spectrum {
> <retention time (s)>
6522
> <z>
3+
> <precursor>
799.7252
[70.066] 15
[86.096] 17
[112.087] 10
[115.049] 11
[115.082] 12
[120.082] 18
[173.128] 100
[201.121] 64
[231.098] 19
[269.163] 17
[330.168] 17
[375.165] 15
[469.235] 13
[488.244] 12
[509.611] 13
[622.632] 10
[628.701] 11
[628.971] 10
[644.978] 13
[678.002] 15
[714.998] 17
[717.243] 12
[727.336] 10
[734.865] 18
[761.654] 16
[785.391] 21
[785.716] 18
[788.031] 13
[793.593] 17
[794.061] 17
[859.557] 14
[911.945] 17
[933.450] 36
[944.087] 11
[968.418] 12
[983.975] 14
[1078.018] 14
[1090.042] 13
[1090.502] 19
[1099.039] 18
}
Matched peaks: 734.87 = y12++, 933.45 = y15++ +PK(carb)E, 983.98 = y16++ +T, 1099.04 = y18++ +ET, 201.12 = b2+ +TV, 330.17 = b3+ +E, 1090.50 = y18-NH3++, 173.13 = a2+, 794.06 = parent-NH3+++, 231.10 = internal ET, 269.16 = internal PK(carb), 70.07 = immonium P, 86.10 = immonium L/I, 112.09 = immonium R-NH3, 120.08 = immonium F
Suggested sequence: TVETTPK(carb)ELLSFFHDMATMR [very weak]

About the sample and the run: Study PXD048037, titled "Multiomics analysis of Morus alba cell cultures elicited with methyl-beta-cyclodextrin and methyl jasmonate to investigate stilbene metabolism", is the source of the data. Sample source (organism): Morus alba. Experimental condition: material: suspension culture cells; extract: total protein, phenol extraction, tryptic digest. The sample was digested using trypsin. Instrument: 6550 iFunnel Q-TOF LC/MS; fragmentation: CID.